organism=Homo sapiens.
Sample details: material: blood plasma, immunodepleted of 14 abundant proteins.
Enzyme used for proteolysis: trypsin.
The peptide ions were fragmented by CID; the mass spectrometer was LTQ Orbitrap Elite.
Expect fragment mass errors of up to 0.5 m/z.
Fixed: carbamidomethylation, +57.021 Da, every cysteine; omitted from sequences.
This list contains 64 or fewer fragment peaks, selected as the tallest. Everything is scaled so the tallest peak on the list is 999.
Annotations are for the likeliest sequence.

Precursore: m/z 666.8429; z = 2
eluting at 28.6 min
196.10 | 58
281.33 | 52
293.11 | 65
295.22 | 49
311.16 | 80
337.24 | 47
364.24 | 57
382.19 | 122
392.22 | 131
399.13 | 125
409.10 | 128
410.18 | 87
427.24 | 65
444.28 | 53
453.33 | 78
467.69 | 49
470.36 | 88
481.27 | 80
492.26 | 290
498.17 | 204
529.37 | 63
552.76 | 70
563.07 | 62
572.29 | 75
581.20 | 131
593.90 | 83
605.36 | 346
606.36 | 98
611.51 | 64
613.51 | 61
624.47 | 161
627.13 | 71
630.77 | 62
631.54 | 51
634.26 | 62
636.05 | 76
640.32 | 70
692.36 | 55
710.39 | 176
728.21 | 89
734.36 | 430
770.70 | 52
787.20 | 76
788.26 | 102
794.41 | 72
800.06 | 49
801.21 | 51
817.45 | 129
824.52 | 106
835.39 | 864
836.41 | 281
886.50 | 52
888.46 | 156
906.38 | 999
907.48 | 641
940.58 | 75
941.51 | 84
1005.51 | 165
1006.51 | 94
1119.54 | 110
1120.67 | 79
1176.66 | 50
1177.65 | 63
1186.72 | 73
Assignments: 196.10 b2-H2O+; 311.16 b3-NH3+; 399.13 a4+; 409.10 b4-H2O+ or y7-H2O++; 427.24 b4+; 481.27 b5-NH3+; 492.26 y4+; 498.17 b5+; 581.20 b6-H2O+; 605.36 y5+; 606.36 y5+ isotope; 710.39 b7-H2O+; 728.21 b7+; 734.36 y6+; 817.45 y7-H2O+; 835.39 y7+; 836.41 y7+ isotope; 888.46 y8-H2O+; 906.38 y8+; 907.48 y8+ isotope; 1005.51 y9+; 1006.51 y9+ isotope; 1119.54 y10+; 1120.67 y10+ isotope; 1176.66 y11+
Call: [+27.9949]-KGNVATEISTER (confidence 80%); K[+27.9949]GNVATEISTER (confidence 5%)
Too few site-determining ions to place the modification firmly.
Protein match: Apolipoprotein B-100 (APOB, P04114) | Protein's organism: Homo sapiens | Observed mass: 1331.671 Da